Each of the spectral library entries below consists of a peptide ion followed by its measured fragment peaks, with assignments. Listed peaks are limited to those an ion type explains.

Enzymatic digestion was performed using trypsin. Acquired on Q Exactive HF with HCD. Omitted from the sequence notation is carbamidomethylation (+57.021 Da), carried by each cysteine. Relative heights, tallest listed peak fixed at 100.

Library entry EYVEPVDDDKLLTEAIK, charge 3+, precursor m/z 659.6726
(102.055) 14 [a1]
(129.102) 26 [y1-H2O]
(130.086) 20 [y1-NH3]
(136.075) 37 [immonium Y]
(147.113) 31 [y1]
(169.134) 23 [int(PV-CO)]
(197.129) 23 [int(PV)]
(201.123) 22 [int(VE-CO)]
(215.139) 13 [int(LT)]
(229.118) 30 [int(VE)]
(260.197) 9 [y2]
(265.118) 78 [a2]
(275.103) 17 [b2-H2O]
(293.113) 24 [b2]
(312.156) 6 [int(PVD)]
(326.172) 4 [int(VEP)]
(331.234) 11 [y3]
(374.171) 19 [b3-H2O]
(392.182) 5 [b3]
(427.180) 10 [int(PVDD)]
(542.212) 4 [int(PVDDD)]
(561.325) 15 [y5]
(630.831) 17 [y11(2+)]
(674.406) 18 [y6]
(680.367) 6 [y12(2+)]
(728.897) 100 [y13(2+)]
(759.372) 6 [b13(2+)]
(784.416) 32 [y14-H2O(2+)]
(787.490) 13 [y7]
(793.423) 5 [y14(2+)]
(1030.607) 5 [y9]
(1260.658) 15 [y11]
Conf.: secure